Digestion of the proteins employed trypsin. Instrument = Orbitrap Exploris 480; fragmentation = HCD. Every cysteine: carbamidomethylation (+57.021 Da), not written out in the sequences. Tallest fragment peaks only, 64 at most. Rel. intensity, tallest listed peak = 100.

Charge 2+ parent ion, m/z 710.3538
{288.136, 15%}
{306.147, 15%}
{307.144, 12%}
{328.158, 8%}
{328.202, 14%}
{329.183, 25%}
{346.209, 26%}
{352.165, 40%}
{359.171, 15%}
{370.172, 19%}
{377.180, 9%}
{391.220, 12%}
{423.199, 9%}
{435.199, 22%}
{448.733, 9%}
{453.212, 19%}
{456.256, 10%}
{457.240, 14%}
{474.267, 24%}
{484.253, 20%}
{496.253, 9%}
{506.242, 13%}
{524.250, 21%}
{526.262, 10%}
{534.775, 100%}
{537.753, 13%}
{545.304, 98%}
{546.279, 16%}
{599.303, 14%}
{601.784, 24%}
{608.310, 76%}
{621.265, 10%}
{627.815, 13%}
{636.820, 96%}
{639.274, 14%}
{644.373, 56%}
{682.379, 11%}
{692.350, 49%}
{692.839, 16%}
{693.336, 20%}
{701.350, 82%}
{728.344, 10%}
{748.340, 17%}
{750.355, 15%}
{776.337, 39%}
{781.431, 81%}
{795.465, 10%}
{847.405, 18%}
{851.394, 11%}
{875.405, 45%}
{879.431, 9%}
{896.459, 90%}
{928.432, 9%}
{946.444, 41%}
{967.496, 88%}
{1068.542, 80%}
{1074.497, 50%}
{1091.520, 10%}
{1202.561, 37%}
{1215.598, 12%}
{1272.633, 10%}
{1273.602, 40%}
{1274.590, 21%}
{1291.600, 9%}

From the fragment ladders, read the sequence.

The neutral mass calculated from the precursor m/z 710.3538 and charge 2+ is 1418.693 Da.

y ions: C-terminus first, starting mass water plus a proton (19.018):
y? 346.209: +327.191 = residues not identified by this step
y? 474.267: +128.058 = Q
y? 545.304: +71.037 = A
y? 644.373: +99.069 = V
y? 781.431: +137.058 = H
y? 896.459: +115.028 = D
y? 967.496: +71.037 = A
y? 1068.542: +101.046 = T
y? 1272.633: +204.091 = a gap that could be F + G
MH+ - last y ion: 147.07 = F

b ions, from the N-terminus, starting at a proton (1.007):
b? 352.165: +351.158 = residues not identified by this step
b? 453.212: +101.047 = T
b? 524.250: +71.038 = A
b? 639.274: +115.024 = D
b? 776.337: +137.063 = H
b? 875.405: +99.068 = V
b? 946.444: +71.039 = A
b? 1074.497: +128.053 = Q
b? 1202.561: +128.064 = Q
b? 1273.602: +71.041 = A
Delta (MH+ - H2O - last b): 128.09 = K

What the steps support is F{204.091}TADHVAQQAK; they leave the rest open.

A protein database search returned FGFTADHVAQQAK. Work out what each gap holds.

204.091: GF, 204.090 by calculation
The peptide's calculated mass is 1418.694 Da.

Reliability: firm
Fragment assignments: internal GFT-H2O (288.136) | internal GFT (306.147) | y3-NH3 (329.183) | y3 (346.209) | b3 (352.165) | internal GFTA (377.180) | y7²⁺ (391.220) | internal ADHV (423.199) | b4-H2O (435.199) | y8²⁺ (448.733) | b4 (453.212) | y4-H2O (456.256) | y4-NH3 (457.240) | y4 (474.267) | y9²⁺ (484.253) | a5 (496.253) | b5-H2O (506.242) | b5 (524.250) | y10-NH3²⁺ (526.262) | y10²⁺ (534.775) | b10²⁺ (537.753) | y5 (545.304) | y11-H2O²⁺ (599.303) | b11²⁺ (601.784) | y11²⁺ (608.310) | b6-H2O (621.265) | y12-H2O²⁺ (627.815) | y12²⁺ (636.820) | b6 (639.274) | y6 (644.373) | precursor-H2O²⁺ (701.350) | a7 (748.340) | b7 (776.337) | y7 (781.431) | a8 (847.405) | b8 (875.405) | y8-NH3 (879.431) | y8 (896.459) | b9-H2O (928.432) | b9 (946.444) | y9 (967.496) | y10 (1068.542) | b10 (1074.497) | b11 (1202.561) | y12 (1272.633) | b12 (1273.602)